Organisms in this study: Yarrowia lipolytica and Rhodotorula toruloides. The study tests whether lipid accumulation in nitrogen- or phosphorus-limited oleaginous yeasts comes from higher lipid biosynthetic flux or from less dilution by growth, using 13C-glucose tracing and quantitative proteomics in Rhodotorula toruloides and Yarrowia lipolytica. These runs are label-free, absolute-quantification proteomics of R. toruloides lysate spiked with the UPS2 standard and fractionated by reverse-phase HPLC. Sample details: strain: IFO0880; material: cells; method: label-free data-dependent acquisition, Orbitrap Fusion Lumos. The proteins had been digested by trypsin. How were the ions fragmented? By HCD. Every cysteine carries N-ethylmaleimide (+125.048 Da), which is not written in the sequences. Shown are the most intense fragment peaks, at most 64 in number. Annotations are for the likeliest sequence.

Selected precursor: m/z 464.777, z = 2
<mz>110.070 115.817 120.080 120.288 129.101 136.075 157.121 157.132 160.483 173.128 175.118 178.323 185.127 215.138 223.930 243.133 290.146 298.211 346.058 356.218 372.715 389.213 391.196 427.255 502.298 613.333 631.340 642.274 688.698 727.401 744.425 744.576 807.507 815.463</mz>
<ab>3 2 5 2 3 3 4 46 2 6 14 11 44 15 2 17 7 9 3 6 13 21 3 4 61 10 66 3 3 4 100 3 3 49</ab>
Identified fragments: 175.118: y1, 290.146: y2, 502.298: y4, 631.340: y5, 744.425: y6, 372.715: y6(2+), 815.463: y7, 185.127: b2, 298.211: b3, 427.255: b4, 613.333: y5-18, 727.401: y6-17, 157.132: a2, 215.138: internal IE-28, 243.133: internal IE
ID: LAIEVLDR, 0.98
Mods: none
Calculated monoisotopic mass: 927.5389 Da
Explained intensity: 84%
Bond coverage: 6 of 7
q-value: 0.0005
Stretches of unproven order: V5-L6